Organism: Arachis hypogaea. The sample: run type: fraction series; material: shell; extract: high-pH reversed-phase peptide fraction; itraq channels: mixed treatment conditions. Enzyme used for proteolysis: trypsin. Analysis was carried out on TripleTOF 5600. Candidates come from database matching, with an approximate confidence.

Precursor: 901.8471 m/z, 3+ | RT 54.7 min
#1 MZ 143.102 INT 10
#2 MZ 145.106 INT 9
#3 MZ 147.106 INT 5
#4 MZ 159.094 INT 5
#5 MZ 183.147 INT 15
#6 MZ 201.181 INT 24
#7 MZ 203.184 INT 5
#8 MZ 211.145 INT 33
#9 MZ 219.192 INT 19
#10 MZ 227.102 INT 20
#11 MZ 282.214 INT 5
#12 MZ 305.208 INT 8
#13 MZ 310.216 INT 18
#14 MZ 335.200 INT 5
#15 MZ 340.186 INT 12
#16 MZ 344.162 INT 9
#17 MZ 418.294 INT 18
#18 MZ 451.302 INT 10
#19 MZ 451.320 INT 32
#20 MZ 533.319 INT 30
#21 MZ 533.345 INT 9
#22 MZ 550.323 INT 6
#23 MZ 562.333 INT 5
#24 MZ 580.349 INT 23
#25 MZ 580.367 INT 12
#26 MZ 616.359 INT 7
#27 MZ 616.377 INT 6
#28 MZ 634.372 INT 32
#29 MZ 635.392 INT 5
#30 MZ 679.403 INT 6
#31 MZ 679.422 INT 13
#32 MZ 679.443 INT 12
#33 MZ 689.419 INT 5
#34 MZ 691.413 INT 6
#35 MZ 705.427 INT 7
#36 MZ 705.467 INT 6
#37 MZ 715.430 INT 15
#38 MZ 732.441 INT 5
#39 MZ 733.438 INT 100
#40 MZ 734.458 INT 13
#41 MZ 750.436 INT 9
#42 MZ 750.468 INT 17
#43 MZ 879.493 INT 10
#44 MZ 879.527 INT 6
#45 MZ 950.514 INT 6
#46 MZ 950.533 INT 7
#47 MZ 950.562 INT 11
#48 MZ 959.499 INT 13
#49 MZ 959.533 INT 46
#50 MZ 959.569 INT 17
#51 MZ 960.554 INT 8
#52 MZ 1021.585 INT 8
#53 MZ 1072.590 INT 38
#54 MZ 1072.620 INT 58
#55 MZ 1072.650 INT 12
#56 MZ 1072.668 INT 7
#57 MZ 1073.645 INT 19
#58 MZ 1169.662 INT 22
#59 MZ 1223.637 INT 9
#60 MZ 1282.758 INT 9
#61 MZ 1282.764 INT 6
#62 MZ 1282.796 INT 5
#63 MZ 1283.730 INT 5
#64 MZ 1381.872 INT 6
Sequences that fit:
1. (+304.21)-IDTVPELPLVVSDAAEAVEK(+304.21) (prob. 0.99)
Mass error: -0.3 ppm
Share of listed intensity explained: 57%
Backbone bonds with an ion: 16 of 19
Order taken from the database: P5-E6, S12-D13
Labelled peaks:
* 733.438 = b4
* 1072.620 = b7
* 959.533 = b6
* 211.145 = int LP
* 451.320 = y1
* 634.372 = b3
* 533.319 = b2
* 1169.662 = b8
* 227.102 = int PE
* 418.294 = b1
* 750.468 = y4
* 183.147 = int LP-CO
* 715.430 = b4-H2O
* 679.422 = y3
* 580.367 = y2
* 340.186 = int PEL
* 879.493 = y5
* 1223.637 = y9
* 1282.758 = b9
* 1021.585 = y7
* 950.533 = y6
* 616.359 = b3-H2O
* 550.323 = int PELPL
* 732.441 = y4-H2O